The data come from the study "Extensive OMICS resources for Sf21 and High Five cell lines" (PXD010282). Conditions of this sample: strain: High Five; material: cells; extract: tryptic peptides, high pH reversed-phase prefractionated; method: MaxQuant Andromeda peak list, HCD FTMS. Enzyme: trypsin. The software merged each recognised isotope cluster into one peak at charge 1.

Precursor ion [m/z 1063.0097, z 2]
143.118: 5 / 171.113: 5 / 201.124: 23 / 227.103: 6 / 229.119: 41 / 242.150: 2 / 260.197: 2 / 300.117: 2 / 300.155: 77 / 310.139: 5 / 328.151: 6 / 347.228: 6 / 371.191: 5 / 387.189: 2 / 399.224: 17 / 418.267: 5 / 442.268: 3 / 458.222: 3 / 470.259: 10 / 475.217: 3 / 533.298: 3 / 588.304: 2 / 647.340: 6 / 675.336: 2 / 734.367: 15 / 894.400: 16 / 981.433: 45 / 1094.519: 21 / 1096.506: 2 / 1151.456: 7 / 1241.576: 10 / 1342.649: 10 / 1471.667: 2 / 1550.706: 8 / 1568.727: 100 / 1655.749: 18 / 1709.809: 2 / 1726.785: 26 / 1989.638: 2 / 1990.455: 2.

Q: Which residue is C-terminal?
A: Lysine (K)

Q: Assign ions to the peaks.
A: 143.118 -> AV-CO internal; 171.113 -> AV internal; 201.124 -> a2; 227.103 -> PE internal; 229.119 -> b2; 242.150 -> AVA internal; 260.197 -> y2; 300.155 -> b3; 310.139 -> PET-H2O internal; 328.151 -> PET internal; 347.228 -> y3; 387.189 -> DASI internal; 399.224 -> b4; 418.267 -> y4; 442.268 -> a5; 470.259 -> b5; 475.217 -> PETF internal; 533.298 -> y5; 588.304 -> PETFL internal; 647.340 -> y6; 675.336 -> PETFLS internal; 734.367 -> y7; 894.400 -> y8; 981.433 -> y9; 1094.519 -> y10; 1241.576 -> y11; 1342.649 -> y12; 1471.667 -> y13; 1550.706 -> y14-H2O; 1568.727 -> y14; 1655.749 -> y15; 1726.785 -> y16

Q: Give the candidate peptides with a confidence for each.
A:
1. DIAVASPETFLSC(+57.02)SNDASIK, 99%

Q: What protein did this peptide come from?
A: Phospholipase A-2-activating protein (LOC113502317, A0A7E5WG13, Trichoplusia ni), residues 195 to 214.

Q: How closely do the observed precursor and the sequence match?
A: Calculated m/z 1063.0095 implies an error of +0.2 ppm.

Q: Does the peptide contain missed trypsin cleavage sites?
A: Missed cleavages: none.